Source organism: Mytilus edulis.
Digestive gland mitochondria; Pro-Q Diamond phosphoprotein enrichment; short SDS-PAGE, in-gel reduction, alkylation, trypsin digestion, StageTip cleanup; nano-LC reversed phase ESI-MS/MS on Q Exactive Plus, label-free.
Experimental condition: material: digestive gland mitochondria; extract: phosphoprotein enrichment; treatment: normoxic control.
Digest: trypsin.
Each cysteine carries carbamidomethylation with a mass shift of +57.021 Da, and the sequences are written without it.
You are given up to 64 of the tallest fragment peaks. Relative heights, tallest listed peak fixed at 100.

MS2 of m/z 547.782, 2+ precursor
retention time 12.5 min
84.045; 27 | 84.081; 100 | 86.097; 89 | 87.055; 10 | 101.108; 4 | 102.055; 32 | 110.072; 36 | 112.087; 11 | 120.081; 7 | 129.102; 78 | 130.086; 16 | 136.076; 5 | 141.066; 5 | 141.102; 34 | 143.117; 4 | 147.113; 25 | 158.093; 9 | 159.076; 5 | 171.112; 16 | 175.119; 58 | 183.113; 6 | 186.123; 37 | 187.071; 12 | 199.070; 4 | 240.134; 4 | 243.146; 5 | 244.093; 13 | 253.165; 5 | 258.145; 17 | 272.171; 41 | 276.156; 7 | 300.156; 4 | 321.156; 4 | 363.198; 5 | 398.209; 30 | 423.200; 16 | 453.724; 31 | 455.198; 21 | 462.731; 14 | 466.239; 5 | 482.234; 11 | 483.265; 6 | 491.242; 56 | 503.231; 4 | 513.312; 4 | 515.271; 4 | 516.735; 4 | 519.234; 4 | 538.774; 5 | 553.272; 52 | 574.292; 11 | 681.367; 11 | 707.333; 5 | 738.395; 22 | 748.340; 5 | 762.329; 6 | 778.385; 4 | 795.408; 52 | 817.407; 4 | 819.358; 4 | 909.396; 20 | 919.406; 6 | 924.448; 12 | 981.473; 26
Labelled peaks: 84.05 -> Imm-E-H2O, 84.08 -> Imm-K-NH3, 86.10 -> Imm-L/I, 101.11 -> Imm-K, 102.06 -> Imm-E, 112.09 -> Imm-R-NH3, 136.08 -> Imm-Y, 143.12 -> a2, 158.09 -> y1-NH3, 159.08 -> GE-CO internal, 171.11 -> b2, 175.12 -> y1, 186.12 -> GK internal, 187.07 -> GE internal, 243.15 -> GGK internal, 244.09 -> GEG internal, 300.16 -> b3, 321.16 -> y2-NH3, 398.21 -> y7++, 453.72 -> y8-H2O++, 462.73 -> y8++, 466.24 -> y3, 482.23 -> y9-H2O++, 491.24 -> y9++, 538.77 -> p-H2O++, 553.27 -> y4, 681.37 -> y5, 738.40 -> y6, 778.39 -> y7-NH3, 795.41 -> y7, 924.45 -> y8, 981.47 -> y9
Shortlist:
1. LGEGGKSQYR: 99%
Mods: none
Monoisotopic mass: 1093.5516 Da
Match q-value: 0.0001
Protein: ATPeF0D (MEDL_6716, A0A8S3Q7P2)
Location: 20-29
Species: Mytilus edulis
Observed mass: 1093.549 Da
Residues the ladder does not order: Q8-Y9